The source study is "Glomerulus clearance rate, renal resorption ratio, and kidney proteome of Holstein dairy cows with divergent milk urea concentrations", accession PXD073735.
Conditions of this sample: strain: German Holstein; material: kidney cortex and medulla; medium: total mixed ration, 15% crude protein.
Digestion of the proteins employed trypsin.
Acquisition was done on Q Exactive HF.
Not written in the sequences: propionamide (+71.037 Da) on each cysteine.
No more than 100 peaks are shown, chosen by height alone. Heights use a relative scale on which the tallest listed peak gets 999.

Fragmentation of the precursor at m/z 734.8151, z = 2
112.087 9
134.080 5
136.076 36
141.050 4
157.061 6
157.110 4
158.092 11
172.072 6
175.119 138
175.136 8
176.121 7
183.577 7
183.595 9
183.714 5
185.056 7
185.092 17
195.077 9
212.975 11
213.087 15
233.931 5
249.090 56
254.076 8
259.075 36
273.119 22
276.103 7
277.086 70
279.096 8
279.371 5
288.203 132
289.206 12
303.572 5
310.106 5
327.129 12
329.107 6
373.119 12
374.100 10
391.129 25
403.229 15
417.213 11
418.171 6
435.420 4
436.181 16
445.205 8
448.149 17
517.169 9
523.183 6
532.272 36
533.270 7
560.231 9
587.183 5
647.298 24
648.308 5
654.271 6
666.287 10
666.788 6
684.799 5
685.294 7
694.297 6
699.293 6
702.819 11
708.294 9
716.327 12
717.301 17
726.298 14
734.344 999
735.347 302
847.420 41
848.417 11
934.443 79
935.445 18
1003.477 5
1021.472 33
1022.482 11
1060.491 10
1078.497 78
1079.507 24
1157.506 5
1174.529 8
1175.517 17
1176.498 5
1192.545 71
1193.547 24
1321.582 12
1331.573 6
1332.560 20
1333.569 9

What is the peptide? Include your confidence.
M[+15.9949]ENGSSLSDEDLR (near certain, 99%)

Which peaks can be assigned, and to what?
R-NH3 immonium 112.087
y1-H2O 157.110
y1-NH3 158.092
internal NG 172.072
y1 175.119
y1 13C 176.121
b2-CH4SO 213.087
a2 249.090
b2-H2O 259.075
b2 277.086
y2 288.203
y2 13C 289.206
b3-CH4SO 327.129
b3-H2O 373.119
b3-NH3 374.100
b3 391.129
y3 403.229
b4 448.149
b5-H2O 517.169
y4 532.272
y5 647.298
precursor-CH4SO++ 702.819
y6-H2O 716.327
precursor-NH3++ 726.298
y7 847.420
y7 13C 848.417
y8 934.443
y8 13C 935.445
y9-H2O 1003.477
y9 1021.472
y9 13C 1022.482
y10-H2O 1060.491
y10 1078.497
y10 13C 1079.507
y11-H2O 1174.529
y11-NH3 1175.517
y11 1192.545
y11 13C 1193.547
y12 1321.582